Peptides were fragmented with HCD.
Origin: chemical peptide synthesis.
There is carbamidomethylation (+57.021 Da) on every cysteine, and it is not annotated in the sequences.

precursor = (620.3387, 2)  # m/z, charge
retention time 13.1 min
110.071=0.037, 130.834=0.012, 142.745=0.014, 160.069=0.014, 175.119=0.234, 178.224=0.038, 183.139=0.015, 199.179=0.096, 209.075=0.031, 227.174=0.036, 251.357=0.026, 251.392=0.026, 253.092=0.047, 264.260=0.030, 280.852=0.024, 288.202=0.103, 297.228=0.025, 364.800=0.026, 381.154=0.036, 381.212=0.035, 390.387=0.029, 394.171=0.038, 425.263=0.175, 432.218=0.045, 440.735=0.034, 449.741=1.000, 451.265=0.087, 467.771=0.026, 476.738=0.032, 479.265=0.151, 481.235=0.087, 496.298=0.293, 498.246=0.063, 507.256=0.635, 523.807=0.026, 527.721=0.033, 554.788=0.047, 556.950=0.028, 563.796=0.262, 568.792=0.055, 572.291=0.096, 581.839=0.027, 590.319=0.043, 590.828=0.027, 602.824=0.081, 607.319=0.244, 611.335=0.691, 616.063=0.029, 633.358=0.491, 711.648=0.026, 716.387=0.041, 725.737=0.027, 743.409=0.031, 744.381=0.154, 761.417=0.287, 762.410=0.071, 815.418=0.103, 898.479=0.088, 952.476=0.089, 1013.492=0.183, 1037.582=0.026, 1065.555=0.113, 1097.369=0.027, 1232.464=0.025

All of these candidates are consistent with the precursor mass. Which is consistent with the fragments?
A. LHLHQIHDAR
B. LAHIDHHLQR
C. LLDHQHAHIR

Choice C (LLDHQHAHIR).

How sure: near certain
What each peak is:
y1: 175.119
y2: 288.202
y3: 425.263
y4: 496.298
y5: 633.358
y6: 761.417
y6++: 381.212
y7: 898.479
y7++: 449.741
y8: 1013.492
y8++: 507.256
y9++: 563.796
b2: 227.174
b4: 479.265
b5: 607.319
b6: 744.381
b7: 815.418
b8: 952.476
b8++: 476.738
b9: 1065.555
y8-H2O++: 498.246
y9-H2O++: 554.788
a2: 199.179
a4: 451.265
a6: 716.387
p-H2O++: 611.335
internal DH: 253.092
internal DHQ: 381.154
immonium H: 110.071